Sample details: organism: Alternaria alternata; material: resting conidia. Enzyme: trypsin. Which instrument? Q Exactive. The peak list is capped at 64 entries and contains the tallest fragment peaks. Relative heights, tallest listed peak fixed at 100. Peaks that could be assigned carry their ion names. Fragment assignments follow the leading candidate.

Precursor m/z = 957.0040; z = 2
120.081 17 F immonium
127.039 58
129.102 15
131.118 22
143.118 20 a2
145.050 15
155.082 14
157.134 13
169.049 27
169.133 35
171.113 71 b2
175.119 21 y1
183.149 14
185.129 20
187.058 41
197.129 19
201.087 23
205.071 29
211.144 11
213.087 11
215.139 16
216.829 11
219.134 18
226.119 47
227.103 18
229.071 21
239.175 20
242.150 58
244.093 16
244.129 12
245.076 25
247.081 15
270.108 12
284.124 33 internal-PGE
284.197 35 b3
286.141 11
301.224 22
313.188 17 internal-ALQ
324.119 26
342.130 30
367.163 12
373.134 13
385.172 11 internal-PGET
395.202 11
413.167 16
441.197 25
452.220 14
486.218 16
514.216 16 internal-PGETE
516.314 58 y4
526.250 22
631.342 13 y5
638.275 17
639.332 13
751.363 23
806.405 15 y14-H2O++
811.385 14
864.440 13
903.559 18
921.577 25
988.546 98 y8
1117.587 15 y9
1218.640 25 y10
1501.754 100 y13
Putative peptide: VALQPGETEPFIDEIVR (99%)
Mods: none; Calculated monoisotopic mass: 1911.9942 Da; Precursor error: -0.4 ppm; Explained intensity: 36%; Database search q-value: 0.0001; From protein: Exportin-1 (AA0117_g5391, A0A177DGA0); Neutral mass: 1911.993 Da; Peptide ends: one end was not made by the enzyme; Order not shown by the fragments: V1-A2, P5-E7, P10-I12, E14-V16